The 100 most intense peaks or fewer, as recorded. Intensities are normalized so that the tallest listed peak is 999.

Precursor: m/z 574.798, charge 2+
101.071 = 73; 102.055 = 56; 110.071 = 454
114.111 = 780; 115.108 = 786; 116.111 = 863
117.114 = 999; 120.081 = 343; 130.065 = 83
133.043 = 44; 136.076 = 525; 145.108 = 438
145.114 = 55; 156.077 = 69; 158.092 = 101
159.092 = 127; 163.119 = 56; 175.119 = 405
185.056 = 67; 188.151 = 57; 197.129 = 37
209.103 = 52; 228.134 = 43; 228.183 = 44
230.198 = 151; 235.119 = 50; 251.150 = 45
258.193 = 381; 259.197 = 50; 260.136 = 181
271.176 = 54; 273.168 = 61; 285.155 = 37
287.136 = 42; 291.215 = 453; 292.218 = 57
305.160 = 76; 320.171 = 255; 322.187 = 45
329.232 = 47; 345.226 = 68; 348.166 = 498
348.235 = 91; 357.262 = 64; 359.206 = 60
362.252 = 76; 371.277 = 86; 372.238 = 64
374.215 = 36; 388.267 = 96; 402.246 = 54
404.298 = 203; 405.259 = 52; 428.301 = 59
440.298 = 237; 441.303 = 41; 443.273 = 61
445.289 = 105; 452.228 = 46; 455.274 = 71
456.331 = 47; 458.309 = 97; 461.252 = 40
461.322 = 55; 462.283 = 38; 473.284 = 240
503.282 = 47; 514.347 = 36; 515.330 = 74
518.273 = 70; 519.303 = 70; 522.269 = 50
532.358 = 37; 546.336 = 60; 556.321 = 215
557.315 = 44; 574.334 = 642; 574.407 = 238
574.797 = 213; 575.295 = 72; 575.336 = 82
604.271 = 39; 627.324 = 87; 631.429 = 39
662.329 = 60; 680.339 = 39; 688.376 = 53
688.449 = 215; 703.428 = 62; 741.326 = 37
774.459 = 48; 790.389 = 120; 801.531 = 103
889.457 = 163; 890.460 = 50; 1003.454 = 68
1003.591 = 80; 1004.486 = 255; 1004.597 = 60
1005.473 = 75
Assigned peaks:
m/z 175.119: y1 +R
m/z 322.187: y2 +F
m/z 627.324: y5 +SAF
m/z 790.389: y6 +Y
m/z 889.457: y7 +V
m/z 260.136: b1 +[iTRAQ4plex]-D
m/z 359.206: b2 +V
m/z 522.269: b3 +Y
m/z 680.339: b5 +SA
m/z 158.092: y1-NH3
m/z 305.160: y2-NH3
m/z 452.228: y3-NH3
m/z 662.329: b5-H2O
m/z 574.797: parent++
m/z 120.081: immonium F
m/z 136.076: immonium Y
m/z 145.108: tag ion
m/z 114.111: reporter
m/z 115.108: reporter
m/z 116.111: reporter
m/z 117.114: reporter
m/z 575.295: parent++ isotope
m/z 890.460: y7 isotope
Shortlist:
1. [iTRAQ4plex]-DVYSAFFR (prob. 99%)
PTMs: an iTRAQ 4-plex tag on the N-terminus; Calculated mass: 1147.5784 Da; Cleavages seen: 6 of 7; Protein: EF-hand calcium-binding domain-containing protein 6 (Efcab6, Q6P1E8); Residues: 767-774; Residues the ladder does not order: S4-A5

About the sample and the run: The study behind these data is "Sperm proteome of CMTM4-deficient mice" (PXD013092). In terms of species, the sample is from Mus musculus. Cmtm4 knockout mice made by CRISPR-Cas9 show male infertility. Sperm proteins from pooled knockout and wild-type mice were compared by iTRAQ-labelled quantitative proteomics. Sample details: material: sperm; itraq mix: Cmtm4 knockout and wild type. The digesting enzyme was trypsin. The mass spectrometer used for acquisition was Q Exactive.